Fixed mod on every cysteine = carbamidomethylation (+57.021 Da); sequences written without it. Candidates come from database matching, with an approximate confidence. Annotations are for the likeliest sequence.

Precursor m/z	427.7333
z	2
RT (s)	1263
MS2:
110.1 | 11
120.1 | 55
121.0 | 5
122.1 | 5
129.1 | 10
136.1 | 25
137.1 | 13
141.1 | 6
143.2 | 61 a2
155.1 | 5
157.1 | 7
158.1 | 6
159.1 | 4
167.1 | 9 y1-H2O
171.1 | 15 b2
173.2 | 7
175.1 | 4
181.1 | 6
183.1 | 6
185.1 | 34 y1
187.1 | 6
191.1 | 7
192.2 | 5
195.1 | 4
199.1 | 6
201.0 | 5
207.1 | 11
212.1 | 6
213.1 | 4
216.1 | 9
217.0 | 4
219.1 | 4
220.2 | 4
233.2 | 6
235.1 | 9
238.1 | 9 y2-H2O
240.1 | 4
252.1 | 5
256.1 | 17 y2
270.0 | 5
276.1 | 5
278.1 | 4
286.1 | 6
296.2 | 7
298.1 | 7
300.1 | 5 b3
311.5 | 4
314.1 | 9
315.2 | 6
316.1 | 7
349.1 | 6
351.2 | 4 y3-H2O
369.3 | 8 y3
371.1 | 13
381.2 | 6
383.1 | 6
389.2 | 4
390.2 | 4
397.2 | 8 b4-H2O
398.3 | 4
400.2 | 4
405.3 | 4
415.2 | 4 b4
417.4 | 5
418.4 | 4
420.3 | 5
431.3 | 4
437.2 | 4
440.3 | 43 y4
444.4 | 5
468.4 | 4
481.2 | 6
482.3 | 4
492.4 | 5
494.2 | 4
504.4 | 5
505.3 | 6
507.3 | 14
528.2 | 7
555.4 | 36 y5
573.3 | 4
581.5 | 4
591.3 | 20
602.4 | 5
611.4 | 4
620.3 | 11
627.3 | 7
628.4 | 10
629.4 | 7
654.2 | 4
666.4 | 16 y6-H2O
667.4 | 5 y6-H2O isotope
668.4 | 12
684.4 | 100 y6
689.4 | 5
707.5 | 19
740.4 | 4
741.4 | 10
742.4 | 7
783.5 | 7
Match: AVEDAIAR(+10)
Probability: 99%
Formula: C29[13C]6H61N7[15N]4O13 | Mass error: -1.5 ppm | Intensity explained: 38% | Cleavages seen: 6 of 7 | Residues the ladder does not order: A1-V2

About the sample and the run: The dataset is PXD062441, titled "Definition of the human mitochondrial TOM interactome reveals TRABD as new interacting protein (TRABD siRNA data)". Sampled organism(s): Homo sapiens. Sample details: strain: HEK293 Flp-In T-REx; material: whole cell lysate; medium: SILAC DMEM high glucose with 10% dialyzed FBS; time: 72 h after siRNA transfection; silac mix: TRABD siRNA versus non-targeting siRNA. Cleavage enzyme: trypsin. Fragment spectra were generated by HCD and measured on Orbitrap Ascend. Expect fragment mass errors of up to 0.5 m/z.